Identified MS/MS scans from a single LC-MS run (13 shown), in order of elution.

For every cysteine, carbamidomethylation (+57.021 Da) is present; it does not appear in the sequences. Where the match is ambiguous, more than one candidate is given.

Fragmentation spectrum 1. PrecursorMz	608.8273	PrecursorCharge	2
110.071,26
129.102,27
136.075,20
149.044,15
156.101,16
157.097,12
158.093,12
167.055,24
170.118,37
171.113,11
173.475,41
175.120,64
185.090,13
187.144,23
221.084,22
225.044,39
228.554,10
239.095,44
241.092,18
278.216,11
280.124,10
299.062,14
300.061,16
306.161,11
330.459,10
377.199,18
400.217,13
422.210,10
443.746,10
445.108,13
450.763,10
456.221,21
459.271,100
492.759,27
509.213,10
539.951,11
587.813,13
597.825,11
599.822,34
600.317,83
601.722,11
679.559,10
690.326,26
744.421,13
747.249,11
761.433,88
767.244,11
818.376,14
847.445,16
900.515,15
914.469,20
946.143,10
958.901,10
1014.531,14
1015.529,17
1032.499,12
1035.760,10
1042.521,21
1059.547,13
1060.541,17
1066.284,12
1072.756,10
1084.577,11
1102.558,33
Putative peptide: PSDRPFK[hydroxyisobutyryl]QR - 90%
Fragment matches: 157.10 -> a2, 158.09 -> y1-17, 175.12 -> y1, 185.09 -> b2, 450.76 -> y6-17^2+, 456.22 -> b4, 459.27 -> y6^2+, 599.82 -> precursor-18^2+, 600.32 -> precursor-17^2+, 761.43 -> y5, 900.52 -> y6-17, 914.47 -> b7, 1014.53 -> y7-18, 1015.53 -> y7-17, 1042.52 -> b8, 1102.56 -> y8-17

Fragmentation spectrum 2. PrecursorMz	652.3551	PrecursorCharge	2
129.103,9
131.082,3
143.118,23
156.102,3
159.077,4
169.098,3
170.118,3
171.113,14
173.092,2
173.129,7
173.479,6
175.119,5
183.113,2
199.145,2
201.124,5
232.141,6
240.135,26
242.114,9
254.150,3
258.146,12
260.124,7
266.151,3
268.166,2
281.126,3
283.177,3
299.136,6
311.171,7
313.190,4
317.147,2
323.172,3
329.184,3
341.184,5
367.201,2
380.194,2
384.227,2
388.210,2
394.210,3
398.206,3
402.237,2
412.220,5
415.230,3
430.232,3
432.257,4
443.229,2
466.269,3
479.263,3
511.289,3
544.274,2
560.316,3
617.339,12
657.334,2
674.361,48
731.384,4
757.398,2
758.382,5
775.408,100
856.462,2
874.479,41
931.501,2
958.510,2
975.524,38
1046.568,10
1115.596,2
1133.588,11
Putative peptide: GLSATVTGGQK[Lactyl]GR - 90%
Fragment matches: 131.08 -> int SA-28, 143.12 -> a2, 159.08 -> int SA, 171.11 -> b2, 173.09 -> int AT, 173.13 -> int LS-28, 175.12 -> y1, 183.11 -> int LS-18, 201.12 -> int LS, 232.14 -> y2, 240.14 -> b3-18, 242.11 -> int SAT-18, 258.15 -> b3, 260.12 -> int SAT, 311.17 -> b4-18, 329.18 -> b4, 388.21 -> y7^2+, 402.24 -> a5, 412.22 -> b5-18, 415.23 -> y3-17, 430.23 -> b5, 432.26 -> y3, 443.23 -> int GGQK[Lactyl], 479.26 -> y9-18^2+, 511.29 -> b6-18, 560.32 -> y4, 617.34 -> y5, 657.33 -> y6-17, 674.36 -> y6, 757.40 -> y7-18, 758.38 -> y7-17, 775.41 -> y7, 856.46 -> y8-18, 874.48 -> y8, 958.51 -> y9-17, 975.52 -> y9, 1046.57 -> y10, 1115.60 -> y11-18, 1133.59 -> y11

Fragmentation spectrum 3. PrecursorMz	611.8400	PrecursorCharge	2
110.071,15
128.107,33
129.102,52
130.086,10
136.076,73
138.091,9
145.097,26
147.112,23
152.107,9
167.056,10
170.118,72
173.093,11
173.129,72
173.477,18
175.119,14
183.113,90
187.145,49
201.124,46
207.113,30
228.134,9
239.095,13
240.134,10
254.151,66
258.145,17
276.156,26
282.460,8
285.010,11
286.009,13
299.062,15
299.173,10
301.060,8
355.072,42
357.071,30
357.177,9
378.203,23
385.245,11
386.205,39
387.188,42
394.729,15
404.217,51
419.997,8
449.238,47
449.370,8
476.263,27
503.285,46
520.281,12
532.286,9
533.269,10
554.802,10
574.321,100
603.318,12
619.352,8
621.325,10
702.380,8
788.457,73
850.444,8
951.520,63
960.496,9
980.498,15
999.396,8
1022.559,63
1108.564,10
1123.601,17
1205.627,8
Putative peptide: VTAYK[hydroxyisobutyryl]AVQEK - 90%
Fragment matches: 129.10 -> y1-18, 130.09 -> y1-17, 136.08 -> immonium Y, 145.10 -> int TA-28, 147.11 -> y1, 173.09 -> int TA, 173.13 -> a2, 183.11 -> b2-18, 201.12 -> b2, 228.13 -> int VQ, 254.15 -> b3-18, 258.15 -> y2-18, 276.16 -> y2, 299.17 -> int AVQ, 357.18 -> int VQE, 378.20 -> int YK[hydroxyisobutyryl], 385.25 -> int K[hydroxyisobutyryl]AV, 386.21 -> y3-18, 387.19 -> y3-17, 394.73 -> y6^2+, 404.22 -> y3, 449.24 -> int AYK[hydroxyisobutyryl], 476.26 -> y7^2+, 503.29 -> y4, 520.28 -> int AYK[hydroxyisobutyryl]A, 574.32 -> y5, 603.32 -> precursor-17^2+, 702.38 -> b6-18, 788.46 -> y6, 951.52 -> y7, 1022.56 -> y8, 1123.60 -> y9

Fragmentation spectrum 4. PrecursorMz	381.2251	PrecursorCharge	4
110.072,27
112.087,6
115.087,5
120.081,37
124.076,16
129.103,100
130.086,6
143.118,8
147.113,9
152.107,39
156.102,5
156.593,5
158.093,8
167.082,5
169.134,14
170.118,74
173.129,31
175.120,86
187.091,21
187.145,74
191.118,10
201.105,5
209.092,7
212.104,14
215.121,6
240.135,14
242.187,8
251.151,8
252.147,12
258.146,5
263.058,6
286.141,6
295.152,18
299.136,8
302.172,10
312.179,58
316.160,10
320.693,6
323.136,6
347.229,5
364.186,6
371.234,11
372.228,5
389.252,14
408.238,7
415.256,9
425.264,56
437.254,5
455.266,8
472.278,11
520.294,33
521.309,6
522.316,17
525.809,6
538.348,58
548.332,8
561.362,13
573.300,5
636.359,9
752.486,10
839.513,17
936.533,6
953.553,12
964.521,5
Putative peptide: TLKEPNSK[hydroxyisobutyryl]LIHR - 90%
Fragment matches: 110.07 -> immonium H, 112.09 -> immonium R-17, 156.59 -> y2^2+, 158.09 -> y1-17, 175.12 -> y1, 187.15 -> a2, 212.10 -> int PN, 240.14 -> int KE-18, 242.19 -> int LK, 251.15 -> int IH, 258.15 -> int KE, 295.15 -> y2-17, 299.14 -> int PNS, 302.17 -> int SK[hydroxyisobutyryl], 312.18 -> y2, 408.24 -> y3-17, 415.26 -> int SK[hydroxyisobutyryl]L, 425.26 -> y3, 472.28 -> b4, 525.81 -> y8^2+, 538.35 -> y4, 752.49 -> y5, 839.51 -> y6, 936.53 -> y7-17, 953.55 -> y7

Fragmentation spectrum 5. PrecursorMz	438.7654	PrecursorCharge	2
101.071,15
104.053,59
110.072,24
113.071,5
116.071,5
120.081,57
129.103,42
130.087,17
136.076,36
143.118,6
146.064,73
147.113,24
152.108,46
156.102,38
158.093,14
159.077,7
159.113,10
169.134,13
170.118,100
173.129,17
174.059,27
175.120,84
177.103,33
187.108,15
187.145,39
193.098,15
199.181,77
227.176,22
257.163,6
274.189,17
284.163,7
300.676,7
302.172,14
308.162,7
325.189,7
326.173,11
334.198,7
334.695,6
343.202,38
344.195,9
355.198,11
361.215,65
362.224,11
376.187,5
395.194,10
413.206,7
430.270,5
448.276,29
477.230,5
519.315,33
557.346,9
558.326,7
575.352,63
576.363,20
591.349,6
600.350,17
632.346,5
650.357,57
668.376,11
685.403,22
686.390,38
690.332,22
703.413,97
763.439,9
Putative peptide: LLMASK[hydroxyisobutyryl]K - 90%
Fragment matches: 104.05 -> immonium M, 129.10 -> y1-18, 130.09 -> y1-17, 147.11 -> y1, 199.18 -> a2, 227.18 -> b2, 430.27 -> y3-18, 448.28 -> y3, 519.32 -> y4, 632.35 -> y5-18, 650.36 -> y5, 763.44 -> y6

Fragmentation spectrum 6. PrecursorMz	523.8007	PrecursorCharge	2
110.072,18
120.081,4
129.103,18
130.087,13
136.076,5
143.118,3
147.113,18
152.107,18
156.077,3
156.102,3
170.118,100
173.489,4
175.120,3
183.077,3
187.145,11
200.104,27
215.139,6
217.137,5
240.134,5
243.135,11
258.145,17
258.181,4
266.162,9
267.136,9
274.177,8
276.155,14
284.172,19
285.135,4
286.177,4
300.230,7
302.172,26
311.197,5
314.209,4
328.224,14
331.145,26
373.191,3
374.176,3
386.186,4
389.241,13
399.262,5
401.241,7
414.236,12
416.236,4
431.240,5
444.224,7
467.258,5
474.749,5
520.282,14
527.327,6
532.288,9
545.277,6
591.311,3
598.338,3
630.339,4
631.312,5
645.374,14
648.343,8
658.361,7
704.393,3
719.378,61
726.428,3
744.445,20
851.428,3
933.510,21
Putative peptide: LK[hydroxyisobutyryl]AQMIEK - 90%
Fragment matches: 129.10 -> y1-18, 130.09 -> y1-17, 147.11 -> y1, 258.15 -> y2-18, 276.16 -> y2, 300.23 -> a2, 311.20 -> b2-17, 328.22 -> b2, 331.15 -> int AQM, 373.19 -> int QMI, 374.18 -> int MIE, 389.24 -> y3, 399.26 -> b3, 414.24 -> int K[hydroxyisobutyryl]AQ, 467.26 -> y7^2+, 520.28 -> y4, 545.28 -> int K[hydroxyisobutyryl]AQM, 631.31 -> y5-17, 648.34 -> y5, 658.36 -> b5, 719.38 -> y6, 933.51 -> y7

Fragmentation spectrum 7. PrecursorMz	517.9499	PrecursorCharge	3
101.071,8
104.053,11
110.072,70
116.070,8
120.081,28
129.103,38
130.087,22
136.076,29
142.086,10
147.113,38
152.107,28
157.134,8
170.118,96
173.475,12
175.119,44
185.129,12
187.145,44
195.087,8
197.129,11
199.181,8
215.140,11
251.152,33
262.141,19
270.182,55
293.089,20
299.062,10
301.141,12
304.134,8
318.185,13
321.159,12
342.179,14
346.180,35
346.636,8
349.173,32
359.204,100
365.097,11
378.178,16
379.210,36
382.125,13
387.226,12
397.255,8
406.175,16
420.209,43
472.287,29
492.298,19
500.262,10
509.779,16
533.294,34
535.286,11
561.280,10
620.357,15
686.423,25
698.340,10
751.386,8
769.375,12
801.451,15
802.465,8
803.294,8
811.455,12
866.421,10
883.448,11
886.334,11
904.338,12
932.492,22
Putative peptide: LHQLQMDK[hydroxyisobutyryl]LPSR - 90%
Fragment matches: 101.07 -> immonium Q, 104.05 -> immonium M, 110.07 -> immonium H, 175.12 -> y1, 251.15 -> b2, 342.18 -> y3-17, 359.20 -> y3, 379.21 -> b3, 472.29 -> y4, 492.30 -> b4, 620.36 -> b5, 686.42 -> y5, 751.39 -> b6, 801.45 -> y6, 866.42 -> b7, 932.49 -> y7

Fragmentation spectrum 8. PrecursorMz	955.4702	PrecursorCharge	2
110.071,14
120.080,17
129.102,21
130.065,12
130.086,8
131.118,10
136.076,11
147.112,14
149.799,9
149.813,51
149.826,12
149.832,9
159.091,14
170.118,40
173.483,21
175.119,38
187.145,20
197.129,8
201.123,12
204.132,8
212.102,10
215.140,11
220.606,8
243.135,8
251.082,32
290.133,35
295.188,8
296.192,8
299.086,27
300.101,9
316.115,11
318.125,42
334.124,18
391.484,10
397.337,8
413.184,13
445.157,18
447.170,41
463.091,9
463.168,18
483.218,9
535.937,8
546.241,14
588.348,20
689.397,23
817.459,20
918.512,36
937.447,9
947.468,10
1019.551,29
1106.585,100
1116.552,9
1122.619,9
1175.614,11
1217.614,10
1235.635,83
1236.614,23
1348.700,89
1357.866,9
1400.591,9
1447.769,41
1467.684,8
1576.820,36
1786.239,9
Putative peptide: M[Oxidation]WEVLESTTQTK[hydroxyisobutyryl]AQR - 85%
Fragment matches: 159.09 -> immonium W, 175.12 -> y1, 215.14 -> int LE-28, 243.14 -> int LE, 316.12 -> b2-18, 334.12 -> b2, 445.16 -> b3-18, 463.17 -> b3, 588.35 -> y4, 689.40 -> y5, 817.46 -> y6, 918.51 -> y7, 1019.55 -> y8, 1106.59 -> y9, 1217.61 -> y10-18, 1235.64 -> y10, 1348.70 -> y11, 1447.77 -> y12, 1576.82 -> y13

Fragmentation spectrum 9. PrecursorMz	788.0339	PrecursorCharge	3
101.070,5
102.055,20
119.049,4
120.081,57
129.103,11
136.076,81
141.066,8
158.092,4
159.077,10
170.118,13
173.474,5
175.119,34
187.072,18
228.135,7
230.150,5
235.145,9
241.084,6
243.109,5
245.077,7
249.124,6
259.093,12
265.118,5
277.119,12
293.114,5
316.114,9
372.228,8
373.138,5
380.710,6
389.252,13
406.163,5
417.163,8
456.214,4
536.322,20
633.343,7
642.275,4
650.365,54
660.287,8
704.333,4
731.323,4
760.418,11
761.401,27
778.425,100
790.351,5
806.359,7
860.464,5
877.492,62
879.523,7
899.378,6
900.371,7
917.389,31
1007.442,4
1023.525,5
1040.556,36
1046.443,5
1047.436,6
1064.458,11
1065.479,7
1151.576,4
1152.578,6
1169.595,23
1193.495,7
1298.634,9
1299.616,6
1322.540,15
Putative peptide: ADETKDEQFEEYVQNFK[hydroxyisobutyryl]R - 90%
Fragment matches: 101.07 -> immonium Q, 102.06 -> immonium E, 120.08 -> immonium F, 136.08 -> immonium Y, 158.09 -> y1-17, 159.08 -> a2, 175.12 -> y1, 187.07 -> b2, 228.14 -> int VQ, 230.15 -> int TK, 241.08 -> int EE-18, 243.11 -> int QN, 245.08 -> int DE, 249.12 -> int FE-28, 259.09 -> int EE, 265.12 -> int EY-28, 277.12 -> int FE, 293.11 -> int EY, 316.11 -> b3, 372.23 -> y2-17, 373.14 -> int DEQ, 389.25 -> y2, 406.16 -> int FEE, 417.16 -> b4, 536.32 -> y3, 633.34 -> y4-17, 642.28 -> b6-18, 650.37 -> y4, 660.29 -> b6, 761.40 -> y5-17, 778.43 -> y5, 860.46 -> y6-17, 877.49 -> y6, 899.38 -> b8-18, 900.37 -> b8-17, 917.39 -> b8, 1023.53 -> y7-17, 1040.56 -> y7, 1046.44 -> b9-18, 1047.44 -> b9-17, 1064.46 -> b9, 1151.58 -> y8-18, 1152.58 -> y8-17, 1169.60 -> y8, 1193.50 -> b10, 1298.63 -> y9, 1322.54 -> b11

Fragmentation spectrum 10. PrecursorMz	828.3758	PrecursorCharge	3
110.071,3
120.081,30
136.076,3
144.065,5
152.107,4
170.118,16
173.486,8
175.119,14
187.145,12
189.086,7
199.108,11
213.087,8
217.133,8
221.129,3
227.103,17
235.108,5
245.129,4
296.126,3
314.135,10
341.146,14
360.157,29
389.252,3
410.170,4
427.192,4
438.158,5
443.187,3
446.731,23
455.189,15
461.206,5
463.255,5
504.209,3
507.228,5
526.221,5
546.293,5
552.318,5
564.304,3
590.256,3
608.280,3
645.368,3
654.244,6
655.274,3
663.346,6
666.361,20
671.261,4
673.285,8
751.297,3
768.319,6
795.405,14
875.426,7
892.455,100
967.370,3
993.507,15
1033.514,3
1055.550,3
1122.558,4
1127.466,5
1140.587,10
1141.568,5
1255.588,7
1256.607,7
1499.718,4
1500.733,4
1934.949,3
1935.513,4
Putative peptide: DTPENNPDTPFDFTPENYK[hydroxyisobutyryl]R - 90%
Fragment matches: 120.08 -> immonium F, 136.08 -> immonium Y, 175.12 -> y1, 189.09 -> a2, 199.11 -> int TP, 213.09 -> int PD, 217.13 -> int PF-28, 227.10 -> int PE, 245.13 -> int PF, 296.13 -> b3-18, 314.14 -> b3, 341.15 -> int PEN, 360.16 -> int PFD, 389.25 -> y2, 410.17 -> int FDF, 446.73 -> y6^2+, 455.19 -> int PENN, 461.21 -> int DTPF, 504.21 -> int PENY, 507.23 -> int PFDF, 552.32 -> y3, 654.24 -> b6-17, 666.36 -> y4, 671.26 -> b6, 673.29 -> int PDTPFD, 751.30 -> b7-17, 768.32 -> b7, 795.41 -> y5, 875.43 -> y6-17, 892.46 -> y6, 967.37 -> b9-17, 993.51 -> y7, 1122.56 -> y8-18, 1140.59 -> y8, 1255.59 -> y9, 1499.72 -> y11, 1500.73 -> y11 13C

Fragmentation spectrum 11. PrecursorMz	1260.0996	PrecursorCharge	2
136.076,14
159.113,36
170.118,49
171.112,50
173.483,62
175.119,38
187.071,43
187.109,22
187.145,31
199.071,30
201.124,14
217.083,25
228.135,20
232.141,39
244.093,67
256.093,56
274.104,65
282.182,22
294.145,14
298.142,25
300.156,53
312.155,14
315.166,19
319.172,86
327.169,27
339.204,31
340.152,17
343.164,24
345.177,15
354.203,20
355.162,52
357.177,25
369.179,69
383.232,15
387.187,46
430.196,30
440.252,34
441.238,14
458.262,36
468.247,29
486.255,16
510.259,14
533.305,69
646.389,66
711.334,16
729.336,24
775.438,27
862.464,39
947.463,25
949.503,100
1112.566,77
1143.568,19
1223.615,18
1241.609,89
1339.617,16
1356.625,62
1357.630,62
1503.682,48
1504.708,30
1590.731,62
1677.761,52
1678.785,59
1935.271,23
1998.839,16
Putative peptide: LGESVQDLSSFDEYSSELK[hydroxyisobutyryl]SGR - 90%
Fragment matches: 136.08 -> immonium Y, 159.11 -> int SV-28, 171.11 -> b2, 175.12 -> y1, 187.07 -> int GE, 187.11 -> int SV, 199.07 -> int ES-18, 201.12 -> int LS, 217.08 -> int ES, 228.14 -> int VQ, 232.14 -> y2, 244.09 -> int QD, 256.09 -> int GES-18, 274.10 -> int GES, 300.16 -> b3, 315.17 -> int SVQ, 319.17 -> y3, 343.16 -> int VQD, 357.18 -> int QDL, 369.18 -> b4-18, 387.19 -> b4, 430.20 -> int SVQD, 458.26 -> a5, 468.25 -> b5-18, 486.26 -> b5, 533.31 -> y4, 646.39 -> y5, 711.33 -> b7-18, 729.34 -> b7, 775.44 -> y6, 862.46 -> y7, 949.50 -> y8, 1112.57 -> y9, 1241.61 -> y10, 1356.63 -> y11, 1357.63 -> y11 13C, 1590.73 -> y13, 1677.76 -> y14

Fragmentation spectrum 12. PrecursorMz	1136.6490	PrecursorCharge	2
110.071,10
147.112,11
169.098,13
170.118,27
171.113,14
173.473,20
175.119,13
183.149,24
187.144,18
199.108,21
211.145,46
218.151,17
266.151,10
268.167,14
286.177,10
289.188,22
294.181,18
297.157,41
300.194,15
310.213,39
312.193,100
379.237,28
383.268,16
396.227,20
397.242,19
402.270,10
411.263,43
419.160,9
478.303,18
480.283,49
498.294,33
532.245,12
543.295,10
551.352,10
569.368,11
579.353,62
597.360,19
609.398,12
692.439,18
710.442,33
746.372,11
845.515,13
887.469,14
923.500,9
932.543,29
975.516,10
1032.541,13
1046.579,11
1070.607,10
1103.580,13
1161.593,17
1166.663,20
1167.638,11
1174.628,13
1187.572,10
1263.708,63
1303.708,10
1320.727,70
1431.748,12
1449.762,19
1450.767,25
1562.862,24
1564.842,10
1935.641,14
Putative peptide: TPLVSVLLEGPPHSGK[hydroxyisobutyryl]TALAAK - 85%
Fragment matches: 110.07 -> immonium H, 147.11 -> y1, 171.11 -> a2, 183.15 -> int PL-28, 199.11 -> b2, 211.15 -> int PL, 218.15 -> y2, 268.17 -> int VSV-18, 286.18 -> int VSV, 289.19 -> y3, 294.18 -> b3-18, 300.19 -> int LVS, 310.21 -> int PLV, 312.19 -> b3, 383.27 -> a4, 397.24 -> int PLVS, 402.27 -> y4, 411.26 -> b4, 480.28 -> b5-18, 498.29 -> b5, 569.37 -> a6, 579.35 -> b6-18, 597.36 -> b6, 609.40 -> int PLVSVL, 692.44 -> b7-18, 710.44 -> b7, 845.52 -> y8, 932.54 -> y9, 1166.66 -> y11, 1263.71 -> y12, 1303.71 -> y13-17, 1320.73 -> y13, 1431.75 -> y14-18, 1449.76 -> y14, 1450.77 -> y14 13C, 1562.86 -> y15

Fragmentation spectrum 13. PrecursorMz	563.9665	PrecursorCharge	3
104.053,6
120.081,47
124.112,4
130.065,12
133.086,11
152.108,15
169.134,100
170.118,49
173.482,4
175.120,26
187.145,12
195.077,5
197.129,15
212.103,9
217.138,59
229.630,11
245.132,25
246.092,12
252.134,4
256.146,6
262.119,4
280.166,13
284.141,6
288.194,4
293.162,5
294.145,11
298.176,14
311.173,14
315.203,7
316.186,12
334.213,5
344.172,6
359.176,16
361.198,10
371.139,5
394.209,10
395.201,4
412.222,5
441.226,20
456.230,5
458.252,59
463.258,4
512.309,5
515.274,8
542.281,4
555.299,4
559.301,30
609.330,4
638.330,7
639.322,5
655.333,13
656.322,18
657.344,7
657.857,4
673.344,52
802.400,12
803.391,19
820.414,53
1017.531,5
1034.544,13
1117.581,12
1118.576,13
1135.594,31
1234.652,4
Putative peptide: LMNPVTK[hydroxyisobutyryl]FNTPWR - 90%
Fragment matches: 104.05 -> immonium M, 120.08 -> immonium F, 169.13 -> int PV-28, 175.12 -> y1, 197.13 -> int PV, 212.10 -> int NP, 217.14 -> a2, 229.63 -> y3^2+, 245.13 -> b2, 246.09 -> int MN, 256.15 -> int PW-28, 262.12 -> int FN, 280.17 -> int PVT-18, 284.14 -> int PW, 288.19 -> int TK[hydroxyisobutyryl]-28, 298.18 -> int PVT, 311.17 -> int NPV, 316.19 -> int TK[hydroxyisobutyryl], 344.17 -> y2-17, 359.18 -> b3, 361.20 -> y2, 412.22 -> int NPVT, 441.23 -> y3-17, 456.23 -> b4, 458.25 -> y3, 463.26 -> int TK[hydroxyisobutyryl]F, 512.31 -> int PVTK[hydroxyisobutyryl], 555.30 -> b5, 559.30 -> y4, 638.33 -> b6-18, 639.32 -> b6-17, 655.33 -> y5-18, 656.32 -> y5-17, 673.34 -> y5, 802.40 -> y6-18, 803.39 -> y6-17, 820.41 -> y6, 1034.54 -> y7, 1117.58 -> y8-18, 1118.58 -> y8-17, 1135.59 -> y8, 1234.65 -> y9

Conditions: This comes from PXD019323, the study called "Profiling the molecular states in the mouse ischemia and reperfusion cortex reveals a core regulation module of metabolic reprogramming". This sample is of Mus musculus origin. Enzyme used for proteolysis: trypsin. MS2 spectra: HCD, acquired on Q Exactive Plus.